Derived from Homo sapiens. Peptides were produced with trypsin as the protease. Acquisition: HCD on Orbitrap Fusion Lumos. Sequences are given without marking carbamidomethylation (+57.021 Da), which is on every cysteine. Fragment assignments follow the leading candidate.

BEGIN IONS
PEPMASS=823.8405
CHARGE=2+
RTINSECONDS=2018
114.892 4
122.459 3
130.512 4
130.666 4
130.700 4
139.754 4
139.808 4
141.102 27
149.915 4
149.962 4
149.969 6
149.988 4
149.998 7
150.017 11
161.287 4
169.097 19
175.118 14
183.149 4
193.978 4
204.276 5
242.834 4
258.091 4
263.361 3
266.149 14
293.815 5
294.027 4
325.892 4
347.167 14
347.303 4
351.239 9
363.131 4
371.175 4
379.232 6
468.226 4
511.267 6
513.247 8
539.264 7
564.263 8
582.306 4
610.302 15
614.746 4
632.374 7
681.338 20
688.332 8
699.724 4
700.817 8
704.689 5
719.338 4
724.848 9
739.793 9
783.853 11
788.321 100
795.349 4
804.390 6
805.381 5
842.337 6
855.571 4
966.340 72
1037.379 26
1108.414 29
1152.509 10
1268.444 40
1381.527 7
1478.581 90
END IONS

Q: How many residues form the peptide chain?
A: Peptide length = 15 residues.

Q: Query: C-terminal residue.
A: Arginine, symbol R.

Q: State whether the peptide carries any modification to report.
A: None.

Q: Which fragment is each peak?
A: 175.118 -> y1 +R, 347.167 -> y3 +GD, 966.340 -> y8, 1037.379 -> y9 +A, 1108.414 -> y10 +A, 1268.444 -> y11 +C, 1381.527 -> y12 +L, 1478.581 -> y13 +P, 739.793 -> y13^2, 788.321 -> y14^2 +P, 169.097 -> b2 +AP, 266.149 -> b3 +P, 379.232 -> b4 +L, 539.264 -> b5 +C, 610.302 -> b6 +A, 681.338 -> b7 +A, 141.102 -> a2, 351.239 -> a4, 511.267 -> a5, 582.306 -> a6, 258.091 -> int(PC), 371.175 -> int(PLC), 468.226 -> int(PPLC), 513.247 -> int(PLCAA)

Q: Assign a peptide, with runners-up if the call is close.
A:
- APPLCAAPCSCDGDR, 0.99

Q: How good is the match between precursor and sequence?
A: Theory gives m/z 823.8396; the error is then +1.1 ppm.